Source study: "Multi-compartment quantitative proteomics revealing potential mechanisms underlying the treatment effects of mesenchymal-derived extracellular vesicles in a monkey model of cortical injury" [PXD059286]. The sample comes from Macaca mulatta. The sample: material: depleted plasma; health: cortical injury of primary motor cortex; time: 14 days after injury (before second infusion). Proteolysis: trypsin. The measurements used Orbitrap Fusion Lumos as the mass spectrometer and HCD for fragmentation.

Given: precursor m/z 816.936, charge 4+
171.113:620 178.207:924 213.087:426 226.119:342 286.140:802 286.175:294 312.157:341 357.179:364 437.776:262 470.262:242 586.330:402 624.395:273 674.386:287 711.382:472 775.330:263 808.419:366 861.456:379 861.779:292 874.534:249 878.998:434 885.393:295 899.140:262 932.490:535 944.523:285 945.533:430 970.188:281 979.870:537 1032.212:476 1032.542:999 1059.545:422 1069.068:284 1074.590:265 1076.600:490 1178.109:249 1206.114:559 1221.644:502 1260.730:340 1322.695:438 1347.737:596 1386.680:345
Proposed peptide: VADALTLAVGHVDDMPQALSALSDLHAHKLR
P(correct): 0.90
Competing matches: -
Explained intensity: 57%
Backbone bonds with an ion: 13 of 30
Precursor neutral mass: 3263.715 Da
Stretches of unproven order: V1-A2, T6-V9, G10-V12, P16-L19, A21-L22, S23-D24, L25-H26, A27-R31
Annotation:
  171.113 b(2)
  226.119 int. PQ
  286.140 b(3)
  286.175 int. ALT
  357.179 b(4)
  437.776 y(7)²⁺
  470.262 b(5)
  586.330 y(16)³⁺
  624.395 y(5)
  674.386 y(12)²⁺
  874.534 y(7)
  878.998 y(16)²⁺
  932.490 y(26)³⁺
  944.523 y(17)²⁺
  970.188 y(27)³⁺
  1032.212 y(29)³⁺
  1032.542 y(29)³⁺ isotope
  1059.545 y(19)²⁺
  1076.600 y(9)
  1206.114 y(22)²⁺
  1260.730 y(11)
  1347.737 y(12)